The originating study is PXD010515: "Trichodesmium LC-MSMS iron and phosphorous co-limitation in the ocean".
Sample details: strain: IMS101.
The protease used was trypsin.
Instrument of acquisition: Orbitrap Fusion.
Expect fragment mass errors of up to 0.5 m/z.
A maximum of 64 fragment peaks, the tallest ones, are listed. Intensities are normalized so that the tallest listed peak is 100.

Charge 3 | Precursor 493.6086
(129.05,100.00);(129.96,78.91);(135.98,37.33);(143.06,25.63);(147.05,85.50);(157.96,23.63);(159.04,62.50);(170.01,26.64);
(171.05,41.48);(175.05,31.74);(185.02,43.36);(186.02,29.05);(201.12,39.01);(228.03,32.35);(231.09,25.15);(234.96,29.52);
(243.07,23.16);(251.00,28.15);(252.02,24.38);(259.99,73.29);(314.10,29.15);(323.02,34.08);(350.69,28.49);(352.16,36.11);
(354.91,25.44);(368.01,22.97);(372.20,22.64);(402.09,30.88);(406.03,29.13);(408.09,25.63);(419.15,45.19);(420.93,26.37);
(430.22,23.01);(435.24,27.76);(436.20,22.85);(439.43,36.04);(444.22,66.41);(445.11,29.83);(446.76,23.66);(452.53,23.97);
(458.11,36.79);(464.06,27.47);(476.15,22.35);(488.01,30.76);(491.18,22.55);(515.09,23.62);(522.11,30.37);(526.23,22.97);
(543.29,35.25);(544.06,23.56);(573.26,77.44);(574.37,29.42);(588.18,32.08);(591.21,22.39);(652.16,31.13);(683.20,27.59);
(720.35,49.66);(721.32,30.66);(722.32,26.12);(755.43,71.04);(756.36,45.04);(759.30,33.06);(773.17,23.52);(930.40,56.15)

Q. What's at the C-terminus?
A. Lysine [K].

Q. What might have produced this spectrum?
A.
1. LANHLGNWELALK, 0.99

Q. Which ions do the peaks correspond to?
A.
129.05	y_1-H2O
147.05	y_1
159.04	imm(W)
185.02	b_2
243.07	y_2-NH3
259.99	y_2
314.10	y_3-NH3
419.15	b_4-NH3
444.22	y_4
522.11	y_9²⁺
573.26	y_5
574.37	y_5 isotope
591.21	y_10²⁺
683.20	y_12²⁺
720.35	b_7
759.30	y_6
930.40	y_8

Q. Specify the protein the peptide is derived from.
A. Tetratricopeptide TPR_2 (Tery_0626, Q118K6), residues 1319 to 1331.

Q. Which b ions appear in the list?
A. b2 and b7.